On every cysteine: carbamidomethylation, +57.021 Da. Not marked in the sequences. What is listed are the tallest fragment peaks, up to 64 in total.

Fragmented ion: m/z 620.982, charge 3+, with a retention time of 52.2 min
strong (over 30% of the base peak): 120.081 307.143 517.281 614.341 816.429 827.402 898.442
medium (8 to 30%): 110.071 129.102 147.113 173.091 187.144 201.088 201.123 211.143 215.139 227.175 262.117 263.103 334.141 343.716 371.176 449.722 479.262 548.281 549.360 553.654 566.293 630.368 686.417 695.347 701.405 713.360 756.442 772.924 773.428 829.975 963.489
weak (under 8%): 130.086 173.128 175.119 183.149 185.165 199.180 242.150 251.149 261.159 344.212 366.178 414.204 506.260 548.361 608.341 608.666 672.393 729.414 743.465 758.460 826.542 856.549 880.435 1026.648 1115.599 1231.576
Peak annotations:
y1+ +K	147.113
y2+ +C	307.143
y4+ +PI	517.281
y5+ +L	630.368
y6+ +A	701.405
y7+ +D	816.429
y8+ +F	963.489
b2+ +HL	251.149
b3+ +D	366.178
b4+ +L	479.262
b5+ +S	566.293
b6+ +F	713.360
b7+ +N	827.402
b7++	414.204
b8+ +A	898.442
b8++	449.722
b11+ +FDA	1231.576
y1-H2O+	129.102
y1-NH3+	130.086
b5-H2O+	548.281
b6-H2O+	695.347
b8-H2O+	880.435
int LS-CO	173.128
int LP-CO	183.149
int LS	201.123
int LP	211.143
int FN	262.117
int FD	263.103
int AFD	334.141
int PIC	371.176
imm H	110.071
imm F	120.081
Ranked matches:
1. HLDLSFNAFDALPICK (prob. 0.99)
Modified residues: only the fixed ones
Elemental formula: C85H129N21O24S
Monoisotopic mass: 1859.9240 Da
Explained intensity: 68%

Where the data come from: Note that fragmentation was by HCD. Origin: chemical peptide synthesis.